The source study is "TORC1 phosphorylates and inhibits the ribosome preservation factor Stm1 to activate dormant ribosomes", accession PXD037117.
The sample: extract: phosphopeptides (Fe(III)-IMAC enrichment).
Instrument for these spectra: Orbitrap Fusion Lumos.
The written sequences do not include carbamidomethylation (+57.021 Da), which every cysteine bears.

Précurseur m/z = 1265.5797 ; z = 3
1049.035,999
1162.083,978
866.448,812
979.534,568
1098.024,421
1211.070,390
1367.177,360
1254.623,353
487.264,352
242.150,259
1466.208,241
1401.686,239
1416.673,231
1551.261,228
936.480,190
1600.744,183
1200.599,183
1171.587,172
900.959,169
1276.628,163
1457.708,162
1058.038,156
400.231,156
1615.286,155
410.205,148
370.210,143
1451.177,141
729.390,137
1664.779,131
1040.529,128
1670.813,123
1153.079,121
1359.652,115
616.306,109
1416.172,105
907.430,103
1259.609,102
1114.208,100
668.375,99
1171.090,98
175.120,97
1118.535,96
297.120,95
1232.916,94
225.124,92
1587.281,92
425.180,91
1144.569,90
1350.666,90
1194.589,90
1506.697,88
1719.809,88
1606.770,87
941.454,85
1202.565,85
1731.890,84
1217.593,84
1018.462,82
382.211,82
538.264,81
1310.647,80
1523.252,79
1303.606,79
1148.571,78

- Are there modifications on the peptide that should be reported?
  Yes. What should be reported: phosphorylation on S9 and phosphorylation on S20.

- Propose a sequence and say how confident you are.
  {"LQQGAGLES(+79.97)PQGQPEPGAAS(+79.97)PQRQQDLHLESPQR": "99%"}

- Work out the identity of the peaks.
  175.120 [y1] | 400.231 [y3] | 487.264 [y4] | 616.306 [y5] | 729.390 [y6] | 866.448 [y7] | 979.534 [y8] | 1731.890 [y14] | 1098.024 [y19++] | 1211.070 [y21++] | 1303.606 [y23++] | 1416.172 [y25++] | 242.150 [b2] | 370.210 [b3] | 668.375 [b7] | 900.959 [y15-H3PO4++] | 936.480 [y16-H3PO4++] | 1049.035 [y19-H3PO4++] | 1162.083 [y21-H3PO4++] | 1202.565 [y21-NH3++] | 1254.623 [y23-H3PO4++] | 1367.177 [y25-H3PO4++] | 225.124 [b2-NH3] | 410.205 [b4-NH3] | 538.264 [b6-NH3] | 1148.571 [b12-H3PO4] | 1276.628 [b13-H3PO4] | 1232.916 [precursor-H3PO4+++] | 1416.673 [y25++ iso1]

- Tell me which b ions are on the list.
  b2, b3 and b7.

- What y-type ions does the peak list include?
  y1, y3, y4, y5, y6, y7, y8, y14, y19, y21, y23 and y25.

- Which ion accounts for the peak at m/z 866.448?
  The peak at m/z 866.448 belongs to y7, i.e. the last 7 residues (HLESPQR), charge 1+.

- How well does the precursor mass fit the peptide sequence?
  Computed m/z 1265.5810, giving -1.0 ppm error.